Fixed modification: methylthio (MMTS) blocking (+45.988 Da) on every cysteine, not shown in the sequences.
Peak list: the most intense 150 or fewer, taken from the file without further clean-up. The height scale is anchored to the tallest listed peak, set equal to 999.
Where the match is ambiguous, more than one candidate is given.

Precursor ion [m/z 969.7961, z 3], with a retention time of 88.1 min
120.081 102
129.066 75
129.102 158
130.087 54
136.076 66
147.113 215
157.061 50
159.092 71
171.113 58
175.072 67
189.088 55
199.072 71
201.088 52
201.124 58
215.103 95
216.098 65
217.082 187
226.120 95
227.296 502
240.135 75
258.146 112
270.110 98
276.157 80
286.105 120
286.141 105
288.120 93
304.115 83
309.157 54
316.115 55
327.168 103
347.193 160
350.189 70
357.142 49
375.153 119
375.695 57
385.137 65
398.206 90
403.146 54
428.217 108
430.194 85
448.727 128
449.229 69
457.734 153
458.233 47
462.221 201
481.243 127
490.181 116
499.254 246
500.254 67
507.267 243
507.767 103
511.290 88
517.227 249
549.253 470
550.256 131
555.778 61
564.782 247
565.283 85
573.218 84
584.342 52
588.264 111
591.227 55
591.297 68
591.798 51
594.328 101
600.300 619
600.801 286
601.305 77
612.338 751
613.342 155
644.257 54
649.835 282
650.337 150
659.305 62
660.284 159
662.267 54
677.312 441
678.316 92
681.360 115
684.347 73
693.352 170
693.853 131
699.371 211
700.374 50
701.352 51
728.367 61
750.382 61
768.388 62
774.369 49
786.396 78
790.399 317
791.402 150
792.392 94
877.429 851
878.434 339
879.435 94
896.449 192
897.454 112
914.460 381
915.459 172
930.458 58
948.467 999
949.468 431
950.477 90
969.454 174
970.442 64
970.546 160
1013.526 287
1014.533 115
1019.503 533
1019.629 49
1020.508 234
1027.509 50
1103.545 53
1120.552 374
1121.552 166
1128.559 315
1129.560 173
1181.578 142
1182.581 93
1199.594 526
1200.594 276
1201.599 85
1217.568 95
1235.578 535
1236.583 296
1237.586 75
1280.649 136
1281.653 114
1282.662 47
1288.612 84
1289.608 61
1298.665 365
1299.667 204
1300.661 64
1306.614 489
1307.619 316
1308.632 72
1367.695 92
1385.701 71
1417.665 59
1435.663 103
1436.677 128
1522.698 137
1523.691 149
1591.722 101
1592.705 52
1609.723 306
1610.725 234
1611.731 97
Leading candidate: TPQTALSSQVDAVSSEADTAASLQSDAEK, 95%
Modified residues: none
Molecular formula: C118H195N33O52
Error: +1.2 ppm
Explained intensity: 76%
Neutral mass: 2906.366 Da
Fragment annotation:
m/z 129.102: y1-H2O
m/z 130.087: y1-NH3
m/z 147.113: y1
m/z 157.061: internal SS-H2O
m/z 171.113: a2
m/z 175.072: internal SS
m/z 189.088: internal SE-CO
m/z 199.072: internal SE-H2O
m/z 201.088: internal EA
m/z 201.124: internal LS
m/z 215.103: internal VD
m/z 216.098: internal SQ
m/z 217.082: internal SE
m/z 226.120: internal PQ
m/z 258.146: y2-H2O
m/z 270.110: internal SEA-H2O
m/z 276.157: y2
m/z 286.105: internal SSE-H2O
m/z 286.141: internal VDA
m/z 288.120: internal SEA
m/z 304.115: internal SSE
m/z 309.157: b3-H2O
m/z 316.115: internal EAD
m/z 327.168: b3
m/z 347.193: y3
m/z 375.153: internal SSEA
m/z 398.206: internal PQTA
m/z 403.146: internal SEAD
m/z 428.217: b4
m/z 430.194: internal SQVD
m/z 462.221: y4
m/z 481.243: b5-H2O
m/z 499.254: b5
m/z 500.254: b5 M+1
m/z 511.290: internal PQTAL
m/z 549.253: y5
m/z 550.256: y5 M+1
m/z 584.342: a6
m/z 594.328: b6-H2O
m/z 612.338: b6
m/z 613.342: b6 M+1
m/z 659.305: y6-H2O
m/z 660.284: y6-NH3
m/z 677.312: y6
m/z 678.316: y6 M+1
m/z 681.360: b7-H2O
m/z 699.371: b7
m/z 700.374: b7 M+1
m/z 768.388: b8-H2O
m/z 786.396: b8
m/z 790.399: y7
m/z 791.402: y7 M+1
m/z 877.429: y8
m/z 878.434: y8 M+1
m/z 879.435: y8 M+2
m/z 896.449: b9-H2O
m/z 897.454: b9-H2O M+1
m/z 914.460: b9
m/z 915.459: b9 M+1
m/z 930.458: y9-H2O
m/z 948.467: y9
m/z 949.468: y9 M+1
m/z 950.477: y9 M+2
m/z 1013.526: b10
m/z 1014.533: b10 M+1
m/z 1019.503: y10
m/z 1020.508: y10 M+1
m/z 1120.552: y11
m/z 1121.552: y11 M+1
m/z 1128.559: b11
m/z 1129.560: b11 M+1
m/z 1181.578: b12-H2O
m/z 1182.581: b12-H2O M+1
m/z 1199.594: b12
m/z 1200.594: b12 M+1
m/z 1201.599: b12 M+2
m/z 1217.568: y12-H2O
m/z 1235.578: y12
m/z 1236.583: y12 M+1
m/z 1237.586: y12 M+2
m/z 1280.649: b13-H2O
m/z 1281.653: b13-H2O M+1
m/z 1282.662: b13-H2O M+2
m/z 1288.612: y13-H2O
m/z 1289.608: y13-H2O M+1
m/z 1298.665: b13
m/z 1299.667: b13 M+1
m/z 1300.661: b13 M+2
m/z 1306.614: y13
m/z 1307.619: y13 M+1
m/z 1308.632: y13 M+2
m/z 1367.695: b14-H2O
m/z 1385.701: b14
m/z 1435.663: y14
m/z 1436.677: y14 M+1
m/z 1522.698: y15
m/z 1523.691: y15 M+1
m/z 1591.722: y16-H2O
m/z 1592.705: y16-NH3
m/z 1609.723: y16
m/z 1610.725: y16 M+1
m/z 1611.731: y16 M+2

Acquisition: The sample was obtained from Arabidopsis thaliana. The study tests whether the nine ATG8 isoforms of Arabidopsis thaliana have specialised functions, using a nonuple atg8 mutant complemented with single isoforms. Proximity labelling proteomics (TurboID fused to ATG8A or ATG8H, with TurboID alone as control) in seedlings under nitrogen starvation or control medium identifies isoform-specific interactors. The protease used was trypsin. Which instrument and fragmentation? Orbitrap Exploris 480 and HCD.